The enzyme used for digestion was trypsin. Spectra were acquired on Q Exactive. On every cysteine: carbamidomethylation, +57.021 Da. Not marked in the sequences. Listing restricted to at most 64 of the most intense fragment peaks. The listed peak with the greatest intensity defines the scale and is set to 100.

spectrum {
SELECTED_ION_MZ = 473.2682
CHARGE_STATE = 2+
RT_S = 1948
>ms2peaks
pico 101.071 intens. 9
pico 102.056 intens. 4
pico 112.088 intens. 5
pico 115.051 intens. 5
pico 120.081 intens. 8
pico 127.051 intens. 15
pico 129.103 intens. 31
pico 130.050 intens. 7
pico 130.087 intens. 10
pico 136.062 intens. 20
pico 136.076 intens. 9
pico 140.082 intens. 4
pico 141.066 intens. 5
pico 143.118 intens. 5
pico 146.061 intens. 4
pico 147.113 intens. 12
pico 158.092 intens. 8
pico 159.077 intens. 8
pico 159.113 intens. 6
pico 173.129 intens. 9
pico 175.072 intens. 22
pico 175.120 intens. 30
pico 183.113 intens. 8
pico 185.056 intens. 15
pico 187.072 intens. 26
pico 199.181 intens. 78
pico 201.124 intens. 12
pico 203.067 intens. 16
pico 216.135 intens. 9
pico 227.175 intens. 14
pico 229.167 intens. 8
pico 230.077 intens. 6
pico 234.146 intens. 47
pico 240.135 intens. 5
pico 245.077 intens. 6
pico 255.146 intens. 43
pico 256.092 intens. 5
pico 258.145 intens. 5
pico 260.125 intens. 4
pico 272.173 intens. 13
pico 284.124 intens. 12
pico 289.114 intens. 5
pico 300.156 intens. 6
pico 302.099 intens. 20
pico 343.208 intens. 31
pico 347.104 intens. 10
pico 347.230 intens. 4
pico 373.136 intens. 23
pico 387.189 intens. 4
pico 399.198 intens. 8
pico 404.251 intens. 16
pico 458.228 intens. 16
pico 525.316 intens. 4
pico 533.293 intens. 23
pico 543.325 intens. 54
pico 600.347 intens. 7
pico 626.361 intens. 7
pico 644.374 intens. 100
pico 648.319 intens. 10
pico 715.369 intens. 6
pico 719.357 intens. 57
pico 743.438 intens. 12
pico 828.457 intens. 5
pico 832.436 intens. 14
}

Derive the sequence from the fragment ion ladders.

The uncharged mass of the precursor at m/z 473.2682 (2+) is 944.522 Da.

We read the y series from the C-terminus, starting from water plus a proton (19.018):
y1 147.113: +128.095 = K
y2 234.146: +87.033 = S
y3 347.230: +113.084 = L/I
y4 404.251: +57.021 = G
y5 533.293: +129.042 = E
y6 648.319: +115.026 = D
y7 719.357: +71.038 = A
y8 832.436: +113.079 = L/I
What is left from the last y ion to MH+: 113.09 = L/I

For the matched peptide, LLADEGISK, the calculated mass is 944.518 Da. The mass differences alone cannot distinguish L from I.

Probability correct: 0.99
Marked peaks:
199.181 → a2
719.357 → y7
234.146 → y2
129.103 → y1-H2O
373.136 → ADEG internal
533.293 → y5
302.099 → DEG internal
404.251 → y4
832.436 → y8
227.175 → b2
147.113 → y1
648.319 → y6
130.087 → y1-NH3
216.135 → y2-H2O
300.156 → LAD internal
258.145 → y5-H2O 2+
102.056 → imm(E)
347.230 → y3
387.189 → EGIS internal